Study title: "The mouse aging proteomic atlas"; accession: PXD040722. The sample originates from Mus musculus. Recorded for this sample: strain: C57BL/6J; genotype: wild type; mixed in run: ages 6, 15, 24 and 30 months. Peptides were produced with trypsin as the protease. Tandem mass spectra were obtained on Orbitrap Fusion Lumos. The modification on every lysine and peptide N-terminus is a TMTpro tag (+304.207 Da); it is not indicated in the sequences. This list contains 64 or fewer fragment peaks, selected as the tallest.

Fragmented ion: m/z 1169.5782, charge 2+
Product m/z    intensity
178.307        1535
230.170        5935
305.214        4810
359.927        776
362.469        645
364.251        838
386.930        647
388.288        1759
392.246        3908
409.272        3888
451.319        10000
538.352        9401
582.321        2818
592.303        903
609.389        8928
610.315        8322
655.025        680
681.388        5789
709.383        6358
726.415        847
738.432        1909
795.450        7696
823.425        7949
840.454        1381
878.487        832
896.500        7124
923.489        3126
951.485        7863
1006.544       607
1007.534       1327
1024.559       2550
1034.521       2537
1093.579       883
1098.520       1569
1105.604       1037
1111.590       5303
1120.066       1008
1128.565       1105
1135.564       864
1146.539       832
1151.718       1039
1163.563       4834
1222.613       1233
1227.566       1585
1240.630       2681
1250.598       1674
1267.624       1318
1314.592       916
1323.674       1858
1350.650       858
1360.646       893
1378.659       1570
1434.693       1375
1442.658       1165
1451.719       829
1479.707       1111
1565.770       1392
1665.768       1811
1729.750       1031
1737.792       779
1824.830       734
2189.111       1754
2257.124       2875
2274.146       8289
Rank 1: SW(diox)VNQM(ox)ESQTGEASK (strong)
Molecular formula: C85[13C]14H158N22[15N]4O36S
Intensity explained: 76%
Bonds covered: 14 of 14
From protein: Ras GTPase-activating-like protein IQGAP1 (Iqgap1, Q9JKF1)
Location: 1097-1111
Species: Mus musculus
Measured neutral mass: 2337.142 Da
Stretches of unproven order: none
Peaks accounted for: 451.32 [y1] | 538.35 [y2] | 609.39 [y3] | 610.32 [b2] | 823.43 [b4] | 951.49 [b5] | 795.45 [y5] | 896.50 [y6] | 709.38 [b3] | 681.39 [a3] | 1111.59 [y8] | 1163.56 [b7-64] | 305.21 [cleaved tag] | 392.25 [b1] | 923.49 [a5] | 582.32 [a2] | 1240.63 [y9] | 1024.56 [y7] | 1034.52 [b6-64] | 738.43 [y4] | 1323.67 [y10-64] | 1665.77 [b12-64] | 1250.60 [b8-64] | 1227.57 [b7] | 1378.66 [b9-64] | 1098.52 [b6] | 1565.77 [y12-64] | 1007.53 [y7-17] | 1222.61 [y9-18] | 1442.66 [b9] | 1479.71 [b10-64] | 1729.75 [b12] | 1314.59 [b8] | 592.30 [b2-18] | 1093.58 [y8-18] | 364.25 [a1] | 878.49 [y6-18] | 1451.72 [y11-64] | 1006.54 [y7-18]